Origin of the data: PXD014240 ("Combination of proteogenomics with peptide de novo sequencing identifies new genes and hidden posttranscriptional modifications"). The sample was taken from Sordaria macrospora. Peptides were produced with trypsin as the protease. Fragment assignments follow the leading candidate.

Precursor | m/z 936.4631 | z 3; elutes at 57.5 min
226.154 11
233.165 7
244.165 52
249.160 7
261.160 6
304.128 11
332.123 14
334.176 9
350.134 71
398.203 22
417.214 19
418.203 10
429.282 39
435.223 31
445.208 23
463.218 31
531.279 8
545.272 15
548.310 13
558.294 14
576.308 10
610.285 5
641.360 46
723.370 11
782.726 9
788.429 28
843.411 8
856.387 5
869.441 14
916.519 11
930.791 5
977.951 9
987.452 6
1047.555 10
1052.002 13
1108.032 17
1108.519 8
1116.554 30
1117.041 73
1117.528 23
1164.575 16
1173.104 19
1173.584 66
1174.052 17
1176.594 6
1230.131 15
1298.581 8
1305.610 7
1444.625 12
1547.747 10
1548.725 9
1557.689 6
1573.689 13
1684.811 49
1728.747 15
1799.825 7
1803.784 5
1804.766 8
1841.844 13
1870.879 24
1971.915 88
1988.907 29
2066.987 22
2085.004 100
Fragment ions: 226.15 -> y2-H2O, 233.17 -> internal LF-CO, 244.17 -> y2, 261.16 -> internal LF, 332.12 -> b3-H2O, 334.18 -> internal GYI, 350.13 -> b3, 398.20 -> internal PDGK, 429.28 -> y4, 435.22 -> a4, 445.21 -> b4-H2O, 463.22 -> b4, 548.31 -> a5, 558.29 -> b5-H2O, 576.31 -> b5, 641.36 -> y6, 723.37 -> b6, 788.43 -> y7, 916.52 -> y8, 930.79 -> precursor-NH3^3, 977.95 -> y18-NH3^2, 1047.56 -> y9, 1108.03 -> y20-NH3^2, 1164.58 -> y21-NH3^2, 1176.59 -> y10, 1547.75 -> y14, 1684.81 -> y15, 1799.83 -> y16, 1870.88 -> y17, 1971.92 -> y18, 2066.99 -> y19-H2O, 2085.00 -> y19
Top candidate: EGYILFITADHGNAEEMKFPDGKPK
Confidence in the match: firm
Modifications: none
Chemical formula: C127H191N31O39S
Monoisotopic mass: 2806.3636 Da
Share of listed intensity explained: 62%
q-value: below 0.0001
Residues whose order the peaks leave open: E1-Y3, G12-E15, P20-D21, G22-K23, P24-K25